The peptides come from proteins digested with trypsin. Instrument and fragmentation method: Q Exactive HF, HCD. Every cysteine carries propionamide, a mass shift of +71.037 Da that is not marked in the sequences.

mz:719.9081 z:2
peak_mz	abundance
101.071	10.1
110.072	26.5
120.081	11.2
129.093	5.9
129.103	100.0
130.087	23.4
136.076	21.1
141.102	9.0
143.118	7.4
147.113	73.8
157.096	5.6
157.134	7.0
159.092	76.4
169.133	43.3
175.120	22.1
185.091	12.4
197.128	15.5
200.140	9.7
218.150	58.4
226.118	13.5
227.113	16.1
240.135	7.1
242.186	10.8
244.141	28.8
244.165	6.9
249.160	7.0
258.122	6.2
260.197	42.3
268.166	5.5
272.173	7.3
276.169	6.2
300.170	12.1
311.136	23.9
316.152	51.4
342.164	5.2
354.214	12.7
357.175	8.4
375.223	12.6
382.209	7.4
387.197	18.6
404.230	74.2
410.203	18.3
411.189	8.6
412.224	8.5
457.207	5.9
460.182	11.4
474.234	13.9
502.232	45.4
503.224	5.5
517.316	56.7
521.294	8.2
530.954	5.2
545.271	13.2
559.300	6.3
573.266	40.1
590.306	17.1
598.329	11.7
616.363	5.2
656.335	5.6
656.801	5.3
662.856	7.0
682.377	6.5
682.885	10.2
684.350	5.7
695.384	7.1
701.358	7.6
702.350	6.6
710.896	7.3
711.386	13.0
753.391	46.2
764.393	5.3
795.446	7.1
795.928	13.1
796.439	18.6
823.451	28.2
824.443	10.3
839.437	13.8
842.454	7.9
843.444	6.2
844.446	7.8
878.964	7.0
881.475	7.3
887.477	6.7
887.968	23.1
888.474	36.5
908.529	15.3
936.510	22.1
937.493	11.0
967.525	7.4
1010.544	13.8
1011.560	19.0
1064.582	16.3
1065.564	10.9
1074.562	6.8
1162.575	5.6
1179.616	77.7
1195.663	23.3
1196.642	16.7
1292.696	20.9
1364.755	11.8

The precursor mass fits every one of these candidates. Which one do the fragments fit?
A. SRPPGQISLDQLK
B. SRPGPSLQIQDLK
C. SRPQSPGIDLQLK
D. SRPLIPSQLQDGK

Answer: B
Matching b and y ions: 12 for A, 16 for B, 11 for C and 5 for D.

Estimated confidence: firm, 99%
Annotated peaks:
* 101.071 = imm. Q
* 129.103 = y1-H2O
* 130.087 = y1-NH3
* 147.113 = y1
* 227.113 = b2-NH3
* 242.186 = y2-H2O
* 244.141 = b2
* 260.197 = y2
* 357.175 = IQD internal
* 375.223 = y3
* 412.224 = b8²⁺
* 521.294 = y9²⁺
* 590.306 = b11²⁺
* 598.329 = y11²⁺
* 616.363 = y5
* 695.384 = b7
* 710.896 = precursor-H2O²⁺
* 711.386 = precursor-NH3²⁺
* 795.446 = a8
* 823.451 = b8
* 908.529 = a9
* 936.510 = b9
* 1064.582 = b10
* 1162.575 = b11-NH3
* 1179.616 = b11
* 1195.663 = y11
* 1292.696 = b12